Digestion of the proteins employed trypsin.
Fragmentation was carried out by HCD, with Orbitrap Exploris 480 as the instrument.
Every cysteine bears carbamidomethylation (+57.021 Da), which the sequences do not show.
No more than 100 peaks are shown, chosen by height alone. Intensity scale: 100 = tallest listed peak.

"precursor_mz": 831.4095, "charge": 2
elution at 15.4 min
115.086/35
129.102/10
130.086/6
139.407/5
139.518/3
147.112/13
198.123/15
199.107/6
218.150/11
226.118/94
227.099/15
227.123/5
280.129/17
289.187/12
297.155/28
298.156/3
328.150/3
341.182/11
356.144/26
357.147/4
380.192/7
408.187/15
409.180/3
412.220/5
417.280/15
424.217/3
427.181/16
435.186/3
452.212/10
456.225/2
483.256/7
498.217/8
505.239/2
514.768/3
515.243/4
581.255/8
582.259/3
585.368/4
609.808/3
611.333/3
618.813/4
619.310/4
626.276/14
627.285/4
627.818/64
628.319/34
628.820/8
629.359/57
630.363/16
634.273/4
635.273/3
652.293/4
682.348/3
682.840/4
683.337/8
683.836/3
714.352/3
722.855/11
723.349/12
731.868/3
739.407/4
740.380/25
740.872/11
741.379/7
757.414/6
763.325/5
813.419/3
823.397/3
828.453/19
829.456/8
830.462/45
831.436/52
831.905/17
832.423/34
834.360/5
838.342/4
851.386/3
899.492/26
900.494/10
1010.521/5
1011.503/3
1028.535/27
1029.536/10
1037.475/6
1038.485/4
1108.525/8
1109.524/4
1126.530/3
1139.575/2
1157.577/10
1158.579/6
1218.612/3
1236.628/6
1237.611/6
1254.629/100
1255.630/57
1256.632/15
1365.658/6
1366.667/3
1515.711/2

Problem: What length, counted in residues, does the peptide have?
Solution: The peptide has 16 residues.

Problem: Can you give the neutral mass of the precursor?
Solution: 1660.804 Da, i.e. (m/z − 1.00728) × 2.

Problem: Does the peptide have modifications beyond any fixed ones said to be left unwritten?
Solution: Yes - cyclisation to pyroglutamate on the N-terminus.

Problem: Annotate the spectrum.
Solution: 129.10 is y1-H2O, 130.09 is y1-NH3, 147.11 is y1, 198.12 is internal PQ-CO, 218.15 is y2, 226.12 is internal PQ, 227.12 is internal PQ iso1, 280.13 is b3, 289.19 is y3, 297.16 is internal APQ, 298.16 is internal APQ iso1, 341.18 is internal PDK, 356.14 is internal PEE, 357.15 is internal PEE iso1, 380.19 is a4, 408.19 is b4, 412.22 is internal PDKA, 417.28 is y4, 427.18 is internal PEEA, 452.21 is internal PQPE, 483.26 is internal PDKAA, 498.22 is internal PEEAA, 505.24 is b5, 514.77 is y10++, 581.26 is internal PQPEE, 582.26 is internal PQPEE iso1, 618.81 is y12-H2O++, 619.31 is y12-H2O++ iso1, 626.28 is internal PEEAAQ, 627.29 is internal PEEAAQ iso1, 627.82 is y12++, 628.32 is y12++ iso1, 628.82 is y12++ iso2, 629.36 is y6, 630.36 is y6 iso1, 652.29 is internal PQPEEA, 682.84 is y13-H2O++, 683.34 is y13-NH3++, 683.84 is y13-NH3++ iso1, 739.41 is y7-H2O, 740.38 is y14++, 757.41 is y7, 763.33 is b7, 828.45 is y8, 829.46 is y8 iso1, 834.36 is b8, 899.49 is y9, 900.49 is y9 iso1, 1010.52 is y10-H2O, 1011.50 is y10-NH3, 1028.54 is y10, 1029.54 is y10 iso1, 1139.58 is y11-H2O, 1157.58 is y11, 1158.58 is y11 iso1, 1236.63 is y12-H2O, 1237.61 is y12-NH3, 1254.63 is y12, 1255.63 is y12 iso1, 1256.63 is y12 iso2, 1365.66 is y13-NH3, 1366.67 is y13-NH3 iso1, 1515.71 is b15

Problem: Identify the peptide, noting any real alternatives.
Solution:
  [-17.0265]-QAPQPEEAAQPDKAAK (99%)

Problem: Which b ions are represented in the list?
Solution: b3, b4, b5, b7, b8 and b15.

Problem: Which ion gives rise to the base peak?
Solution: m/z 1254.629, ion y12, the last 12 residues (PEEAAQPDKAAK), charge 1+.

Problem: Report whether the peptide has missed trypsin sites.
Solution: Uncut after K13; total 1.